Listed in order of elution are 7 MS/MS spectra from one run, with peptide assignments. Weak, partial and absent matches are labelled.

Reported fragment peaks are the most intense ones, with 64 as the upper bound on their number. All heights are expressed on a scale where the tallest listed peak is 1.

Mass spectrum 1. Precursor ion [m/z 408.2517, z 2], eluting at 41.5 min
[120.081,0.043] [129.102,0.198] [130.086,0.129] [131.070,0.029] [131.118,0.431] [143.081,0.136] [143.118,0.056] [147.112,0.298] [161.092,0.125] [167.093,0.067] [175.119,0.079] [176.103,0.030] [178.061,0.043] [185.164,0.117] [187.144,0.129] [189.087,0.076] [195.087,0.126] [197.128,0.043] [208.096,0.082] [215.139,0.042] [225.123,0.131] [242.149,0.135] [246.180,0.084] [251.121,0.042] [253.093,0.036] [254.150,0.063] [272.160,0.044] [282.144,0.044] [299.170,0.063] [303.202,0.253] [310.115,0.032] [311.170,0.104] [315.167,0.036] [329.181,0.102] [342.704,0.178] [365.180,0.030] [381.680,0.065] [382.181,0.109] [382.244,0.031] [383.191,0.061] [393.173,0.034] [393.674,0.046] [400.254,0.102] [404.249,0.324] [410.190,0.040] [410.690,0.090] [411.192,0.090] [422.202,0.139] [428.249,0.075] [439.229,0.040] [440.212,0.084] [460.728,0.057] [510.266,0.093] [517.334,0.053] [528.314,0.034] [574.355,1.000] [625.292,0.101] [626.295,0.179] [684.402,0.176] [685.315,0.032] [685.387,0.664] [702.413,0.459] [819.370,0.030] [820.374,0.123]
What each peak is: 129.102: y1-H2O | 130.086: y1-NH3 | 147.112: y1 | 187.144: int. LT-CO | 197.128: int. LT-H2O | 215.139: int. LT | 225.123: b2-NH3 | 242.149: b2 | 246.180: y2 | 254.150: int. GLT-H2O | 272.160: int. GLT | 282.144: b3-NH3 | 299.170: b3 | 303.202: y3 | 329.181: int. GLTG | 342.704: y7-H2O 2+ | 404.249: y4 | 517.334: y5 | 574.355: y6 | 684.402: y7-H2O | 685.387: y7-NH3 | 702.413: y7
Top hit: IQGLTGVK (99%)
Share of listed intensity explained: 58%

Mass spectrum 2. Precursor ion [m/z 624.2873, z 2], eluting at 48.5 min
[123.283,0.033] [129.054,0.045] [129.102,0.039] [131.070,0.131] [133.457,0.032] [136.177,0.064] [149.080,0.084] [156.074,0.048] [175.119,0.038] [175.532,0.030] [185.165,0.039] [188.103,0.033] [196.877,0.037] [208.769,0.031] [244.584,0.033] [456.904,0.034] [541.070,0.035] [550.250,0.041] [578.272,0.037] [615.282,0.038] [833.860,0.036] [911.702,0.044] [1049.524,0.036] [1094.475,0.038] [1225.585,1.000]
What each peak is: no assignments
Top hit: unidentified

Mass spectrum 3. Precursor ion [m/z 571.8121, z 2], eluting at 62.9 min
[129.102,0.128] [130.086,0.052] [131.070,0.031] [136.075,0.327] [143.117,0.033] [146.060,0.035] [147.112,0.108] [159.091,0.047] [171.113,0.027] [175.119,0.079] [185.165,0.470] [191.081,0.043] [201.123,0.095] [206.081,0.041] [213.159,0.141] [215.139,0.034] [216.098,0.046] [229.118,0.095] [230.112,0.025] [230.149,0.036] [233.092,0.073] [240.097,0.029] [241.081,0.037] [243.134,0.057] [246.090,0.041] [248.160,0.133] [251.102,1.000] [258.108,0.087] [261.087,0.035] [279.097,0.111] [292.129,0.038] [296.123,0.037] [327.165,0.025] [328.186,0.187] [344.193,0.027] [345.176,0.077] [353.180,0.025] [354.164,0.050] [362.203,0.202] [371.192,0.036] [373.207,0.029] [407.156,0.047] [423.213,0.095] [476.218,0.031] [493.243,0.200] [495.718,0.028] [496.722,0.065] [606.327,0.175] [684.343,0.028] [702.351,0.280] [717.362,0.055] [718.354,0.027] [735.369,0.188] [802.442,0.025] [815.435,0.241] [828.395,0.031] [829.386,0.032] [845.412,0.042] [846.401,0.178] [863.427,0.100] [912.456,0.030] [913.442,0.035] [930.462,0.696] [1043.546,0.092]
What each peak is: 175.119: y1 | 185.165: a2 | 213.159: b2 | 328.186: b3 | 684.343: y6-H2O | 702.351: y6 | 815.435: y7 | 912.456: y8-H2O | 913.442: y8-NH3 | 930.462: y8 | 1043.546: y9
Top hit: VLDLEGNNIR (90%)
Share of listed intensity explained: 33%
Another precursor seems to contribute: DYQELMNTK (2+, m/z 571.26): 147.112: y1 | 248.160: y2 | 279.097: b2 | 362.203: y3 | 407.156: b3 | 493.243: y4 | 606.327: y5 | 735.369: y6 | 863.427: y7

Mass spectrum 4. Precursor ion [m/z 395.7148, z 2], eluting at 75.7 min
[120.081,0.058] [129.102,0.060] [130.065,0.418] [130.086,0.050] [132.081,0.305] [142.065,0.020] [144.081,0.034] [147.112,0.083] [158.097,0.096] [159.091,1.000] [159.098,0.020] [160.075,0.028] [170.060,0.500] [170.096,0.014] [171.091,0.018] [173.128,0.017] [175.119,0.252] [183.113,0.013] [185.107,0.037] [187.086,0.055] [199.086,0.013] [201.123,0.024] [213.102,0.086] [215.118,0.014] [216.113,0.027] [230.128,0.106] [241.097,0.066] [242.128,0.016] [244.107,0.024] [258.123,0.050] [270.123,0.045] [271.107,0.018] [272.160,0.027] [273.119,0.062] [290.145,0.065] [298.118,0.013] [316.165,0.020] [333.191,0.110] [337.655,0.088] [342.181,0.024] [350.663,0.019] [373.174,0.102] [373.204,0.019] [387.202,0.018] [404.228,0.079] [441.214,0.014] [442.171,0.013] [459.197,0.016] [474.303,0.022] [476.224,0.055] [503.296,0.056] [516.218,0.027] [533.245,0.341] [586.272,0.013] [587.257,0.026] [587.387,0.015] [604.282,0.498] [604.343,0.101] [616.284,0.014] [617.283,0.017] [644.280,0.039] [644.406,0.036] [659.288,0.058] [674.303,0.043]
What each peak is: no assignments
Top hit: no confident match

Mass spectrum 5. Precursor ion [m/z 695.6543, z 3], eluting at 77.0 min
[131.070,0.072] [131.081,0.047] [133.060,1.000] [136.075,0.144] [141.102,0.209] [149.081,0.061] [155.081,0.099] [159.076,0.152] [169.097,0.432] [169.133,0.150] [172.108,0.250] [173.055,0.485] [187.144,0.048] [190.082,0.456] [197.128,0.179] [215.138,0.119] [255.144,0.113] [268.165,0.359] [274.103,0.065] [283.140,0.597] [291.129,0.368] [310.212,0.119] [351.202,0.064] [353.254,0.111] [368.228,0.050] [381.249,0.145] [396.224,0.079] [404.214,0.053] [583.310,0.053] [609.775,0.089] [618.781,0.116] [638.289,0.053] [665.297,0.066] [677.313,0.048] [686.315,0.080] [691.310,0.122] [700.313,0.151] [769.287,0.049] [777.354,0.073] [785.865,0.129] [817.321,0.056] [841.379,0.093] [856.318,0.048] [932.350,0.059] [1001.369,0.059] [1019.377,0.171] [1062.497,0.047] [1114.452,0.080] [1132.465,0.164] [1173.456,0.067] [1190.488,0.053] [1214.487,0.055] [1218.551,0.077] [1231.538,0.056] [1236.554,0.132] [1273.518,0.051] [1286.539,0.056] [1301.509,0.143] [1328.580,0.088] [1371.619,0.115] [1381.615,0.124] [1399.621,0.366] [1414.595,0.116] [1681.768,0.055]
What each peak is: no assignments
Top hit: no reliable match

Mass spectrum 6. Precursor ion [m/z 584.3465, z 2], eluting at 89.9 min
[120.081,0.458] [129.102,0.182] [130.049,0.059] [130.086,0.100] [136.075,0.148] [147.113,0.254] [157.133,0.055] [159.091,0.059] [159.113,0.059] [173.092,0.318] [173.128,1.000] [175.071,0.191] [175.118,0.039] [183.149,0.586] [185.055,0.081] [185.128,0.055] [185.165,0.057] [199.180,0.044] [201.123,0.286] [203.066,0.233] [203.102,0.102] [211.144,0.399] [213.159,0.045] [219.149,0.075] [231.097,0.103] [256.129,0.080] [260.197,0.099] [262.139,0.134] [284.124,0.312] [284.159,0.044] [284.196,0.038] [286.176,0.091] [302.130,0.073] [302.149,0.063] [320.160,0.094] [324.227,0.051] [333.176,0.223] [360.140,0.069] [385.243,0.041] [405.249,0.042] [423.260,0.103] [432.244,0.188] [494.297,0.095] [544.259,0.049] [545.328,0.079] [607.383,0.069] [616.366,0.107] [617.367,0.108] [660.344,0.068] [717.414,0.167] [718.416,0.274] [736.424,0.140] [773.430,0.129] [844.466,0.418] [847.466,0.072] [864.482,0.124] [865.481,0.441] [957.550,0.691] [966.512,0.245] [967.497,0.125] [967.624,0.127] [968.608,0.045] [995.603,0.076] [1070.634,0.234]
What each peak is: no assignments
Top hit: unknown
Several fragments fit a peptide of similar m/z: DSVFTAIVADK (2+, m/z 583.31): 147.113: y1 | 203.066: b2 | 262.139: y2 | 333.176: y3 | 432.244: y4 | 545.328: y5 | 616.366: y6 | 717.414: y7 | 864.482: y8

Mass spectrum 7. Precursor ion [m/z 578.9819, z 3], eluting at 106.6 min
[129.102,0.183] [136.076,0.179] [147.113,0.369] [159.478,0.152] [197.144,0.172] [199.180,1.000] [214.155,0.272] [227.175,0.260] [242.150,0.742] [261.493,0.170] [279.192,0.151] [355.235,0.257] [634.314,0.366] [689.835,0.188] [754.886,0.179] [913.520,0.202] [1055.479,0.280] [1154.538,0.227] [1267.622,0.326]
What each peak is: 129.102: y1-H2O | 147.113: y1 | 199.180: a2 | 214.155: int. IQ-CO | 227.175: b2 | 242.150: int. IQ | 355.235: int. LIQ | 634.314: y10 2+ | 689.835: y11-NH3 2+ | 754.886: y12 2+ | 1055.479: y8 | 1154.538: y9 | 1267.622: y10
Top hit: LLIQLVEKDEFMEK (90%)
Share of listed intensity explained: 82%

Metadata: organism=Marchantia polymorpha. Proteolysis: trypsin. Peptides were fragmented with HCD and the spectra were recorded on Orbitrap Exploris 480.